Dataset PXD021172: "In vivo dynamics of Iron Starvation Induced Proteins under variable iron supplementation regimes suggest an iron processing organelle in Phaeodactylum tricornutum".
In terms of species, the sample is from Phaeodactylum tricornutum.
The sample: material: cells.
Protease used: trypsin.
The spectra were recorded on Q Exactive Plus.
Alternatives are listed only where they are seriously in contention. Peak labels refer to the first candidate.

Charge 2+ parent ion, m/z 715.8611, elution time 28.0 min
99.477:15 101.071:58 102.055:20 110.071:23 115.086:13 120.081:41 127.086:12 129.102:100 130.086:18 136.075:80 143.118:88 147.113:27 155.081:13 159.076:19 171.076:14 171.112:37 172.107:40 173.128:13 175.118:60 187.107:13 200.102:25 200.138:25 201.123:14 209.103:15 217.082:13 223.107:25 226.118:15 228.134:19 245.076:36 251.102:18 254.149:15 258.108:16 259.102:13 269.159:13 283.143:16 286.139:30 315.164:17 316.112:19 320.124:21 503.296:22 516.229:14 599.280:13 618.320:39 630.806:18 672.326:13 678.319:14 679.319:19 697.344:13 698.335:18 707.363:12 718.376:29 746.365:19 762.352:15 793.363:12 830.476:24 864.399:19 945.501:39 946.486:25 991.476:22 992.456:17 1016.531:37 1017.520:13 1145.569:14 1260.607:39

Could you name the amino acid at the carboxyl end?
Residue: lysine (K).

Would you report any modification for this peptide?
The answer is no.

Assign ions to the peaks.
y1 +K 147.113
y4 +AER 503.296
y5 +D 618.320
y7 +LV 830.476
y8 +D 945.501
y9 +A 1016.531
y10 +E 1145.569
y11 +D 1260.607
y11^2 630.806
b2 +AV 171.112
b3 +D 286.139
y1-H2O 129.102
y1-NH3 130.086
a2 143.118
int(DEA) 316.112
imm. E 102.055

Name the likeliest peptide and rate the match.
AVDEADLVDAERK [high, 99%]

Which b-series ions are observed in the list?
b2 and b3.

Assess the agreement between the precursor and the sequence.
The mass error is +1.9 ppm, as the calculated m/z is 715.8597.

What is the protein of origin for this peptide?
KOW domain-containing protein (PHATRDRAFT_17846, B7FQQ4), residues 94 to 106.